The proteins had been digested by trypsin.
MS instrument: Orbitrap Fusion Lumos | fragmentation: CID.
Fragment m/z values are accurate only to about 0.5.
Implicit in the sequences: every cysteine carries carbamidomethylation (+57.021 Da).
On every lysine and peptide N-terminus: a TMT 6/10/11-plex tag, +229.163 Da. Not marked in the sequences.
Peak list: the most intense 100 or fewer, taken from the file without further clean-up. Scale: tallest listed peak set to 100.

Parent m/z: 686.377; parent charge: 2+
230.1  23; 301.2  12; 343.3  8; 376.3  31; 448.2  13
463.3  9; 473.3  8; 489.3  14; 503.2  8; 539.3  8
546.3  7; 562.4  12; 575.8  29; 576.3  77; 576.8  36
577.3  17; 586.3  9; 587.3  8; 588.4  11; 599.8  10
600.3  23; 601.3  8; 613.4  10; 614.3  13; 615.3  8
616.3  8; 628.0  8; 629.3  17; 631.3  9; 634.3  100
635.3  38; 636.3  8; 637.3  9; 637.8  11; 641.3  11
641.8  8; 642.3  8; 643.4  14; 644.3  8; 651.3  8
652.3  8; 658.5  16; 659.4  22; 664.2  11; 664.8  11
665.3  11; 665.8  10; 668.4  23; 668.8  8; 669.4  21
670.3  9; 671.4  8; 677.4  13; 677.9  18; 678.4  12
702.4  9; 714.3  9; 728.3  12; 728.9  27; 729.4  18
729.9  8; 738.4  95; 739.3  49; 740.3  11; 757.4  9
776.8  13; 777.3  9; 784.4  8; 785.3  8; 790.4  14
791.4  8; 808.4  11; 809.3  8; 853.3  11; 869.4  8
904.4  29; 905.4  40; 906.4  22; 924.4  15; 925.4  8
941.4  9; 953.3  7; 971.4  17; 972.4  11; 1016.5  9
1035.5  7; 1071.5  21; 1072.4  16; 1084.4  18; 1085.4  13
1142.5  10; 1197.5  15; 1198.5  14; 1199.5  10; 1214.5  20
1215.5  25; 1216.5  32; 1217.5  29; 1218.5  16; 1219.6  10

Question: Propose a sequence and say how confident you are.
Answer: AFADSSYLLR
Probability correct: 0.99

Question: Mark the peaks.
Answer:
mz,ion
634.3,b4
738.4,y6
739.3,y6+i
635.3,b4+i
1071.5,y9
1084.4,b8
971.4,b7
1072.4,y9+i
924.4,y8
1197.5,b9
790.4,b6-18
1085.4,b8+i
677.4,prec-18^2
448.2,b2
301.2,b1
808.4,b6
972.4,b7+i
853.3,y7
651.3,y5
616.3,b4-18
791.4,b6-18+i
925.4,y8+i
546.3,y4-18
953.3,b7-18

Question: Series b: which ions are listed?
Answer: b1, b2, b4, b6, b7, b8 and b9.

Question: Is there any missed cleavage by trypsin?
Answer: No, none.